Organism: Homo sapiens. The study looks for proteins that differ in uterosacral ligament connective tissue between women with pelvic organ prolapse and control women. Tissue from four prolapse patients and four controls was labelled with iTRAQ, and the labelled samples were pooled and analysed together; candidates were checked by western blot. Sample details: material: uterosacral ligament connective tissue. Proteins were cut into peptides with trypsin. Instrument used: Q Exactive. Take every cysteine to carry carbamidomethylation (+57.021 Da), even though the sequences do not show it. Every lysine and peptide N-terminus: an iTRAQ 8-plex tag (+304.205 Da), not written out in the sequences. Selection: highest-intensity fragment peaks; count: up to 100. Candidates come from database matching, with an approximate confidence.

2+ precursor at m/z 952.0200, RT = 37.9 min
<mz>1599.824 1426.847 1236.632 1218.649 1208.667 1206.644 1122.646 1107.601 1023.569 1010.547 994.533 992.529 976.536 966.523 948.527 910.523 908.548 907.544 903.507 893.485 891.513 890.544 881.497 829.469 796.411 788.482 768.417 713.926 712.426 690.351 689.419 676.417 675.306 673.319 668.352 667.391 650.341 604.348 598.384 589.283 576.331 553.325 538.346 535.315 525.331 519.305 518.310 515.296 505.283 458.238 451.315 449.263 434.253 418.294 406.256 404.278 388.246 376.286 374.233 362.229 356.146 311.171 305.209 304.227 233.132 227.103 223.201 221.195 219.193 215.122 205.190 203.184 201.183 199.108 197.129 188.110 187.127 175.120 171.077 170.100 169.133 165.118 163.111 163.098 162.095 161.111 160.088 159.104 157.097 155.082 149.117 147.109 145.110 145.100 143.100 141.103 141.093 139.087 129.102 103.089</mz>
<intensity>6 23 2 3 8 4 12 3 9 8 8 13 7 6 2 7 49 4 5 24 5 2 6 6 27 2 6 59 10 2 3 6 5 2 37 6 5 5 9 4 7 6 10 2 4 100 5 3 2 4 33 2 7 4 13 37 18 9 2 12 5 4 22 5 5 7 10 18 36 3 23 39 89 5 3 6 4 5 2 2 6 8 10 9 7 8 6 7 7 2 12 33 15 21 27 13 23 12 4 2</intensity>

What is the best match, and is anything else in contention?
- TFDQLTPEESK, 0.99

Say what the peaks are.
cleaved tag = 305.209 | b1 = 406.256 | y1 = 451.315 | a2 = 525.331 | b2-H2O = 535.315 | y2 = 538.346 | b2 = 553.325 | b3-H2O = 650.341 | y3 = 667.391 | b3 = 668.352 | a4 = 768.417 | b4 = 796.411 | y5 = 893.485 | y6-H2O = 976.536 | b6-H2O = 992.529 | y6 = 994.533 | b6 = 1010.547 | b7 = 1107.601 | b8 = 1236.632